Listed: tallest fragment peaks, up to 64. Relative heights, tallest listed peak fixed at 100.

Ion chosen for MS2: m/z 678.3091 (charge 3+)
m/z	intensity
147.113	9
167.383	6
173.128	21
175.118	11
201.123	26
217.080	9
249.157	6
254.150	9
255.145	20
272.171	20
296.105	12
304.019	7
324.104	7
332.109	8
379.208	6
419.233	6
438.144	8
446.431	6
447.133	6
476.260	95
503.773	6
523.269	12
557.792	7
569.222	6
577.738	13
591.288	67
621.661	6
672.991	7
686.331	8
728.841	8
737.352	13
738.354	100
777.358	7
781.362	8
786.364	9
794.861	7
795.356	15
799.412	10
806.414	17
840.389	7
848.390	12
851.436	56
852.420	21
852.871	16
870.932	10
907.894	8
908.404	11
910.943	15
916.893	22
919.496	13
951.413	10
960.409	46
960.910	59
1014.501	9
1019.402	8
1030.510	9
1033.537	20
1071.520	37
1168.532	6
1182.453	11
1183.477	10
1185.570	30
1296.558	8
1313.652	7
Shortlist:
1) ISEDDC(+57.02)KNGYLFDGFPR (99%)
Modified residues: carbamidomethylation on C6 | Monoisotopic mass: 2031.8996 Da | Mass error: +2.9 ppm | Bond coverage: 15 of 16 | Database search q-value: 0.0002 | Source protein: Adenylate kinase (adk, A0A9E4U0F0) | Location: 72-88 | Precursor neutral mass: 2031.905 Da | Residues the ladder does not order: E3-D4
Marked peaks:
ion	m/z
a(2)	173.128
y(1)	175.118
b(2)	201.123
int(SE)	217.080
y(2)-NH3	255.145
y(2)	272.171
int(SED)	332.109
y(3)	419.233
int(SEDD)	447.133
y(4)	476.260
y(5)	591.288
y(12)-NH3++	728.841
y(12)++	737.352
y(6)	738.354
y(13)++	794.861
y(7)	851.436
y(15)-H2O++	907.894
y(15)-H2O++ 13C	908.404
y(15)++	916.893
y(16)-H2O++	951.413
y(16)++	960.409
y(16)++ 13C	960.910
y(8)	1014.501
b(9)	1019.402
y(9)	1071.520
y(10)-NH3	1168.532
b(10)	1182.453
y(10)	1185.570
y(11)	1313.652

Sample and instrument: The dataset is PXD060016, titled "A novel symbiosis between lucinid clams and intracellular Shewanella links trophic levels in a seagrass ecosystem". Recorded for this sample: organism: Loripes orbiculatus with symbionts (Candidatus Thiodiazotropha taylori, Shewanella sp.); material: gill tissue; setting: intertidal seagrass sediment. enzyme=trypsin. Acquired on Q Exactive HF with HCD.